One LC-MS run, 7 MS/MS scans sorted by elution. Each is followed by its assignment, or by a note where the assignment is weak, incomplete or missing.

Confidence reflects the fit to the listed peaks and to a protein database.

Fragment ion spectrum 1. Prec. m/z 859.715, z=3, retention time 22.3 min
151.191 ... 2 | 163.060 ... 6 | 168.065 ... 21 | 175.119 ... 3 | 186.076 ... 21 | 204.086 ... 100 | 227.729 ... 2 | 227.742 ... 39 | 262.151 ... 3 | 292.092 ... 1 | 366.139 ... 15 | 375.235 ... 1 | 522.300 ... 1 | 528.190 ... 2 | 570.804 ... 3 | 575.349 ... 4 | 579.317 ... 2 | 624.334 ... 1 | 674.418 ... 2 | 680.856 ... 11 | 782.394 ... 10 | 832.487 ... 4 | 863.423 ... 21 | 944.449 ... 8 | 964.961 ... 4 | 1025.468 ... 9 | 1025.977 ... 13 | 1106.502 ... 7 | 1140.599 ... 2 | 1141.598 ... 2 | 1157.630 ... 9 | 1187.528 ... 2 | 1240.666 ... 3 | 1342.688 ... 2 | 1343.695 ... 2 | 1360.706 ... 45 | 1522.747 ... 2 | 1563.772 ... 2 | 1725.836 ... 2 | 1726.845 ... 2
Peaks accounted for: 175.119 = y1 +R; 262.151 = y2 +S; 375.235 = y3 +I; 575.349 = y5 +TV; 674.418 = y6 +V; 832.487 = y8 +GT; 522.300 = y10^2 +PN; 168.065 = oxonium HexNAc-2H2O; 186.076 = oxonium HexNAc-H2O; 204.086 = oxonium HexNAc; 366.139 = oxonium HexHexNAc; 528.190 = oxonium Hex2HexNAc; 579.317 = Y0^2; 680.856 = Y1^2; 782.394 = Y2^2; 863.423 = Y3^2; 944.449 = Y4^2; 1025.468 = Y5^2; 1157.630 = Y0; 1360.706 = Y1; 1563.772 = Y2; 1725.836 = Y3; 1025.977 = Y5^2 M+1; 1726.845 = Y3 M+1
Top hit: NPN[Glycan:HexNAc3Hex5]GTVTVISR
Confidence: 90%
Other contenders: none in contention

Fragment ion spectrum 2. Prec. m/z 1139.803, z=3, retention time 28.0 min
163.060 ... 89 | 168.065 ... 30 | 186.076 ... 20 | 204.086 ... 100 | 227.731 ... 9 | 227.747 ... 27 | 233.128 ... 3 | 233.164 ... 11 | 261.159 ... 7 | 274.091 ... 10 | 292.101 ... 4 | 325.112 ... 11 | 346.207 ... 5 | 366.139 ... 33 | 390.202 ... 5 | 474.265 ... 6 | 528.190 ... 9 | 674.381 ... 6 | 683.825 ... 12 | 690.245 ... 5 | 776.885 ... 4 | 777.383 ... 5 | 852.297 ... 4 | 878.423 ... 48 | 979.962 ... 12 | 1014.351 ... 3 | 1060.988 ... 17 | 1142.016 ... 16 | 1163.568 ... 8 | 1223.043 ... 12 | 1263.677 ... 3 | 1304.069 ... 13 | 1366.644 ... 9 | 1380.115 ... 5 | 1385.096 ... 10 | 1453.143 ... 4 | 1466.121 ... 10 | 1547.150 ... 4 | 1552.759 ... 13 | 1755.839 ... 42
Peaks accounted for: 346.207 = y3 +AQK; 474.265 = y4 +Q; 674.381 = y6 +SI; 1163.568 = y10; 261.159 = b2 +FL; 390.202 = b3 +E; 233.164 = a2; 168.065 = oxonium HexNAc-2H2O; 186.076 = oxonium HexNAc-H2O; 204.086 = oxonium HexNAc; 366.139 = oxonium HexHexNAc; 528.190 = oxonium Hex2HexNAc; 776.885 = Y0^2; 878.423 = Y1^2; 979.962 = Y2^2; 1060.988 = Y3^2; 1142.016 = Y4^2; 1223.043 = Y5^2; 1552.759 = Y0; 1755.839 = Y1; 777.383 = Y0^2 M+1
Top hit: FLEPYNDSIQAQK plus an N-glycan near 1865 Da; its composition is open
Confidence: 90%
Other contenders: none in contention

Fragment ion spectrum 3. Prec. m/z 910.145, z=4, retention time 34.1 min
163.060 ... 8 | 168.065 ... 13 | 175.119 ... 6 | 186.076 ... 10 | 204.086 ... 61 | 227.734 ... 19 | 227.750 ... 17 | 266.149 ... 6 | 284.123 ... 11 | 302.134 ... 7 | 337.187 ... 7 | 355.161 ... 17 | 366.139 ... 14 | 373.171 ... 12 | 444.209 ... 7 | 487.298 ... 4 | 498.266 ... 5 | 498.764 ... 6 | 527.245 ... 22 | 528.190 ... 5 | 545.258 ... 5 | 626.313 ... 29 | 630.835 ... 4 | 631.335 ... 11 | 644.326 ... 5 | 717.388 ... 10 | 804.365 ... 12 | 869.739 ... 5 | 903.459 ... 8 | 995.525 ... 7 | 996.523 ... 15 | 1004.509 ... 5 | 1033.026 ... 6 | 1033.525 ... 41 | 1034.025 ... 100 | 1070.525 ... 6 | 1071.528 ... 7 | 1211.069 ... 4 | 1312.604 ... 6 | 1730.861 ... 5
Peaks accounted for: 175.119 = y1 +R; 487.298 = y4 +LQA; 717.388 = y6 +TE; 903.459 = y7 +W; 1004.509 = y8 +T; 168.065 = oxonium HexNAc-2H2O; 186.076 = oxonium HexNAc-H2O; 204.086 = oxonium HexNAc; 366.139 = oxonium HexHexNAc; 528.190 = oxonium Hex2HexNAc; 1211.069 = Y0^2; 1312.604 = Y1^2; 284.123 = int(EAT-18); 302.134 = int(EAT)
Top hit: QLEEATEITC[Carbamidomethyl]N[Glycan:HexNAc2Hex5]QTWTELQAR
Confidence: 90%
Other contenders: none in contention

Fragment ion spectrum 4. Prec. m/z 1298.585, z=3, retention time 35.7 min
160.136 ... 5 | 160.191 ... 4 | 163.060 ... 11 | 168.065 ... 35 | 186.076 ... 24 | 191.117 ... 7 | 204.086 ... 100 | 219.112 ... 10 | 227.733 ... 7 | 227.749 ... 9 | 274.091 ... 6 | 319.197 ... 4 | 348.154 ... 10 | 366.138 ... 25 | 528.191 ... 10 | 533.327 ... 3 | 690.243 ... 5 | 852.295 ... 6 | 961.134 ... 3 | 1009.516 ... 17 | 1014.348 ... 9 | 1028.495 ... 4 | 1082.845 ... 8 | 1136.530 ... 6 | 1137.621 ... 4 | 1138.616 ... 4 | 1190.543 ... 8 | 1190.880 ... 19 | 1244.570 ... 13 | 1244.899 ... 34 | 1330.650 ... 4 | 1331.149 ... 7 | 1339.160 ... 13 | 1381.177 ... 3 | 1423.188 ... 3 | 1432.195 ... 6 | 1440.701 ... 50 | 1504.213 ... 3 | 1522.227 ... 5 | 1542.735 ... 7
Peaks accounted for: 319.197 = y3 +TAK; 533.327 = y5 +TL; 1009.516 = y9; 1137.621 = y10 +K; 219.112 = b2 +FA; 348.154 = b3 +E; 191.117 = a2; 168.065 = oxonium HexNAc-2H2O; 186.076 = oxonium HexNAc-H2O; 204.086 = oxonium HexNAc; 366.138 = oxonium HexHexNAc; 528.191 = oxonium Hex2HexNAc; 1028.495 = Y2^3; 1136.530 = Y4^3; 1190.543 = Y5^3; 1339.160 = Y0^2; 1440.701 = Y1^2; 1138.616 = y10 M+1; 1190.880 = Y5^3 M+1
Top hit: FAEINGSALC[Carbamidomethyl]SYNIKPSEYTLTAK with an N-glycan of about 1216 Da, composition not settled
Confidence: 90%
Other contenders: none in contention

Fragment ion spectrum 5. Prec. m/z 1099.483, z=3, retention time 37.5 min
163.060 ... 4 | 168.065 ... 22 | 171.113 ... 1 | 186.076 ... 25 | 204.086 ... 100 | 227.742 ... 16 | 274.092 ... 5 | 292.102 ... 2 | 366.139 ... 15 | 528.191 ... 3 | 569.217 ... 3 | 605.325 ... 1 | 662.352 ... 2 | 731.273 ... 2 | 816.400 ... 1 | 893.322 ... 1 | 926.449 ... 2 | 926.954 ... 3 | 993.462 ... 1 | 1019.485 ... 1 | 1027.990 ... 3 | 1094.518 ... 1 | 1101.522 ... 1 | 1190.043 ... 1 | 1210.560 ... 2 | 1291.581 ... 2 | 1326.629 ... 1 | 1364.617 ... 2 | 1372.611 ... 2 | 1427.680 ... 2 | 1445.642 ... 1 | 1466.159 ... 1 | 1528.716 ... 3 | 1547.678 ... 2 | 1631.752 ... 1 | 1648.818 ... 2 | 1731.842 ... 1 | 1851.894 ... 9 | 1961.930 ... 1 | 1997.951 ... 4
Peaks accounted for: none
Top hit: none found

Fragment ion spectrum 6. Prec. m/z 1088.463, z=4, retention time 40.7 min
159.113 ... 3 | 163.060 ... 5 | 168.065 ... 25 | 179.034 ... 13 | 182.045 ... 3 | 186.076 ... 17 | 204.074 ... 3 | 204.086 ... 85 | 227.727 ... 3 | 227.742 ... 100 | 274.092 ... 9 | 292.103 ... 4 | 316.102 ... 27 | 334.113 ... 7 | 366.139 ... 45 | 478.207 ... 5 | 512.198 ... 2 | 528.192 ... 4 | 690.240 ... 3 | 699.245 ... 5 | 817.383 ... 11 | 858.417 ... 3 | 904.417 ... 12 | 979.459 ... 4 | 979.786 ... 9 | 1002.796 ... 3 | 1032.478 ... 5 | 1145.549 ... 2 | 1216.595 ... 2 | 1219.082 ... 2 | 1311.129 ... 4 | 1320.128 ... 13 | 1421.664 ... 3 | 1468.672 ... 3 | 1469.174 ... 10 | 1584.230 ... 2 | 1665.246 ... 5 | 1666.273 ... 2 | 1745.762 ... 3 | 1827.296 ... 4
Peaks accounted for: 478.207 = y4; 817.383 = y7 +PEL; 904.417 = y8 +S; 1032.478 = y9 +Q; 1145.549 = y10 +L; 1216.595 = y11 +A; 168.065 = oxonium HexNAc-2H2O; 186.076 = oxonium HexNAc-H2O; 204.086 = oxonium HexNAc; 366.139 = oxonium HexHexNAc; 512.198 = oxonium HexHexNAcFuc; 528.192 = oxonium Hex2HexNAc; 1320.128 = Y1^2; 1421.664 = Y2^2
Top hit: SLGEVNFTATAEALQSPELC[Carbamidomethyl]GNK carrying about 1915 Da of N-glycan of unsettled composition
Confidence: 90%
Other contenders: none in contention

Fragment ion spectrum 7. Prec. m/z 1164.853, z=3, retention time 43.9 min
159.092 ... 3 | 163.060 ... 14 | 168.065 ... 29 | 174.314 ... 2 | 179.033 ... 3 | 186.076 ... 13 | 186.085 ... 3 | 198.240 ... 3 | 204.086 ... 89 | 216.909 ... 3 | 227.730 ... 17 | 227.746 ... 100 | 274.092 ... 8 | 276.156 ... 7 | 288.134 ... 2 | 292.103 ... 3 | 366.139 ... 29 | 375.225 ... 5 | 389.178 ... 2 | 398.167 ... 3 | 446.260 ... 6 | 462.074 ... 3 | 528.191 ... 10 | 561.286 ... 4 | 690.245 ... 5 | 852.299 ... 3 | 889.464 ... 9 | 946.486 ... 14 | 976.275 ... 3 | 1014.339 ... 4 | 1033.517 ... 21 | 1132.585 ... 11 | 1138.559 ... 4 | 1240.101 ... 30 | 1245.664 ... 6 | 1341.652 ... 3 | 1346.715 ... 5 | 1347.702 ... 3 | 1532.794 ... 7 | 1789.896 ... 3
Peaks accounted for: 276.156 = y2 +EK; 375.225 = y3 +V; 446.260 = y4 +A; 561.286 = y5 +D; 889.464 = y9; 946.486 = y10 +G; 1033.517 = y11 +S; 1132.585 = y12 +V; 1245.664 = y13 +L; 1346.715 = y14 +T; 1532.794 = y15 +W; 1789.896 = y17 +AW; 186.085 = b2 +NA; 398.167 = b4-18; 168.065 = oxonium HexNAc-2H2O; 186.076 = oxonium HexNAc-H2O; 204.086 = oxonium HexNAc; 366.139 = oxonium HexHexNAc; 528.191 = oxonium Hex2HexNAc; 1138.559 = Y0^2; 1240.101 = Y1^2; 1341.652 = Y2^2; 288.134 = int(WT); 159.092 = Imm-W
Top hit: NATEAAWWTLVSGGSALDAVEK with an N-glycan of about 1216 Da, composition not settled
Confidence: 90%
Other contenders: none in contention

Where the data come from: enzyme=trypsin. The spectra were recorded with HCD fragmentation.